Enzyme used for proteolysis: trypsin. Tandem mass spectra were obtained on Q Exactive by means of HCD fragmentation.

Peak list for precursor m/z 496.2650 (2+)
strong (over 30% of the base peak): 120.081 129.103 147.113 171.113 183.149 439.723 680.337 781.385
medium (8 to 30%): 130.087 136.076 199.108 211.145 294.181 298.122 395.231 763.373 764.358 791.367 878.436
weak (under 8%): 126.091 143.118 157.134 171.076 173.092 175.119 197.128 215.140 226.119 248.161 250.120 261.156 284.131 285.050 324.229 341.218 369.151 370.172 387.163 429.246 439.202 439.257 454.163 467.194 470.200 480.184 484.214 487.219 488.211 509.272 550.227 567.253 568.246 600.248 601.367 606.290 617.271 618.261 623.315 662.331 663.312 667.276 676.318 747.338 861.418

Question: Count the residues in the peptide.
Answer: A total of 9 residues.

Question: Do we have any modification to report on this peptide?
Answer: No, nothing to report.

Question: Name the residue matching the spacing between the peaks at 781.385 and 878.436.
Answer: gap=97.051; residue=proline (P); residue mass=97.053

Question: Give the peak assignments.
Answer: 147.113 (y1 +K), 294.181 (y2 +F), 395.231 (y3 +T), 509.272 (y4 +N), 623.315 (y5 +N), 680.337 (y6 +G), 781.385 (y7 +T), 878.436 (y8 +P), 439.723 (y8²⁺), 211.145 (b2 +IP), 129.103 (y1-H2O), 130.087 (y1-NH3), 606.290 (y5-NH3), 662.331 (y6-H2O), 663.312 (y6-NH3), 763.373 (y7-H2O), 764.358 (y7-NH3), 861.418 (y8-NH3), 183.149 (a2), 171.113 (int. PT-CO), 199.108 (int. PT), 370.172 (int. PTGN), 387.163 (int. TGNN), 484.214 (int. PTGNN), 120.081 (F immonium)

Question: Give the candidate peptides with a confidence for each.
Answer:
* IPTGNNTFK - very strong

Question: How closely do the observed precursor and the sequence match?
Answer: From the calculated m/z, 496.2640, an error of +2.0 ppm follows.

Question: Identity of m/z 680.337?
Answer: The peak at m/z 680.337 is the ion y6, which here means the last 6 residues (GNNTFK), charge 1+.

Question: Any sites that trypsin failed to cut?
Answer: Zero.